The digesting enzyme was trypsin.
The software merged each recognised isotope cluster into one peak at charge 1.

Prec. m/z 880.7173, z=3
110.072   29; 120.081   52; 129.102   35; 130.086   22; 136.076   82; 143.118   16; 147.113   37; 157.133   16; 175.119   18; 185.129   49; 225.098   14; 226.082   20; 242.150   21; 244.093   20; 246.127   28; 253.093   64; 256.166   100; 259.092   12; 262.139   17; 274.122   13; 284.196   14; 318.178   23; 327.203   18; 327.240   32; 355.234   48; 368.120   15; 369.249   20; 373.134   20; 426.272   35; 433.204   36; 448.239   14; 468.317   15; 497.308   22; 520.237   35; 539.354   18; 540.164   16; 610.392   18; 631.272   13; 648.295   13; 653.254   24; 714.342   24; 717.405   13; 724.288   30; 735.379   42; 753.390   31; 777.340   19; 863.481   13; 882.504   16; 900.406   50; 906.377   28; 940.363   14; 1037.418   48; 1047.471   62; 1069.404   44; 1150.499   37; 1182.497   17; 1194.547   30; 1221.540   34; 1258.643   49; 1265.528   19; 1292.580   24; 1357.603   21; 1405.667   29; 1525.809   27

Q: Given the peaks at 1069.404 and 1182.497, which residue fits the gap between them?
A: Spacing 113.093 -> leucine or isoleucine (L/I), residue mass 113.084.

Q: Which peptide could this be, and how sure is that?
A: DHDGN(+0.98)LASEELTYFFGEHESVDK
Estimated probability: 95%

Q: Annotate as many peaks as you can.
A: imm(H) at 110.072, imm(F) at 120.081, y1-H2O at 129.102, y1-NH3 at 130.086, imm(Y) at 136.076, y1 at 147.113, a2 at 225.098, b2 at 253.093, y2 at 262.139, b3 at 368.120, y4 at 448.239, b5 at 540.164, b6 at 653.254, y6 at 714.342, b7 at 724.288, y8 at 900.406, b9 at 940.363, y9 at 1047.471, b10 at 1069.404, b11 at 1182.497, y10 at 1194.547, b12-H2O at 1265.528, y11 at 1357.603

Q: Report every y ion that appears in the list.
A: y1, y2, y4, y6, y8, y9, y10 and y11.

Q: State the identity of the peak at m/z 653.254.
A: At m/z 653.254: b6, corresponding to the first 6 residues (DHDGNL), charge 1+.

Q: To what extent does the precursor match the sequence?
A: Theoretical m/z = 880.7173, thus error = 0.0 ppm.